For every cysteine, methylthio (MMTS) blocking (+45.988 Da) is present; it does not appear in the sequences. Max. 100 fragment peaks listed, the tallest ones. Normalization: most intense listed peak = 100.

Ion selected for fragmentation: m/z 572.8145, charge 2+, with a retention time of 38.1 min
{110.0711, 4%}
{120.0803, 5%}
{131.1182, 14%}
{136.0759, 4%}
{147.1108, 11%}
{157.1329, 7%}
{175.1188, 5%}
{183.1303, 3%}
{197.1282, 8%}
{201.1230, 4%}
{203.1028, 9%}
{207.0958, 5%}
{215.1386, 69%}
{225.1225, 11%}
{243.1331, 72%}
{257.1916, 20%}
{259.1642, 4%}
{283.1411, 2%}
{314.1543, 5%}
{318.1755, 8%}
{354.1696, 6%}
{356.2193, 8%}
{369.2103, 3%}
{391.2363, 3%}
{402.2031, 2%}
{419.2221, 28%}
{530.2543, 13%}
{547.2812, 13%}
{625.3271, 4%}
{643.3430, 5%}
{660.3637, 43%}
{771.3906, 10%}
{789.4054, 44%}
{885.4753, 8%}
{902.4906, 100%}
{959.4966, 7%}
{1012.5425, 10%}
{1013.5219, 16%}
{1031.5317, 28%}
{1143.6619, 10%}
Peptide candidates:
#1 IELELQTGNK 0.99
Modifications: none
Monoisotopic mass: 1143.6136 Da
Mass error: +0.8 ppm
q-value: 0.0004
Order taken from the database: G8-N9
Matched peaks:
147.1108,y1
318.1755,y3
419.2221,y4
547.2812,y5
660.3637,y6
789.4054,y7
902.4906,y8
1031.5317,y9
243.1331,b2
356.2193,b3
530.2543,y5-NH3
643.3430,y6-NH3
771.3906,y7-H2O
1013.5219,y9-H2O
225.1225,b2-H2O
215.1386,a2

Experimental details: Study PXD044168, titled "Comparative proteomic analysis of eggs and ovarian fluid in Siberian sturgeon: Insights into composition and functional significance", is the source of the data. Organism(s): Acipenser baerii. Proteins were cut into peptides with trypsin. Instrument = Orbitrap Exploris 480.